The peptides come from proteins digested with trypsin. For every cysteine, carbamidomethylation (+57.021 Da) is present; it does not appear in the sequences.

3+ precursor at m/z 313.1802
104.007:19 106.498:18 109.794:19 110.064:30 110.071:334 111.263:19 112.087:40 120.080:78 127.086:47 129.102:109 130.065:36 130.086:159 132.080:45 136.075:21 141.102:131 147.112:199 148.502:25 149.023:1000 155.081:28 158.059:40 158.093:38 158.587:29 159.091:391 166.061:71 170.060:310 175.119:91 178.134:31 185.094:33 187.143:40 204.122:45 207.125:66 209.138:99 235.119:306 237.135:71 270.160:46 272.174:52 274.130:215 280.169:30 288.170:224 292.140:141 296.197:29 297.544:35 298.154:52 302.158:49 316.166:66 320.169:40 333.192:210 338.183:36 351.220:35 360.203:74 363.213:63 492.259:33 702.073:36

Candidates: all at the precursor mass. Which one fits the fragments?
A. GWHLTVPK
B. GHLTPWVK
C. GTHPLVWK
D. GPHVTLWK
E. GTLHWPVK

Candidate D, GPHVTLWK. Matches among the b and y ions: 2 for A, 1 for B, 2 for C, 5 for D and 2 for E.

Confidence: confident, 98%
Fragment matches:
  159.091 immonium W
  110.071 immonium H
  274.130 b3-H2O+
  333.192 y2+
  147.112 y1+
  130.086 y1-NH3+
  292.140 b3+
  129.102 y1-H2O+
  316.166 y2-NH3+
  127.086 a2+
  320.169 int(HVT-H2O)
  338.183 int(HVT)
  492.259 b5+
  158.587 y2-NH3++
  155.081 b2+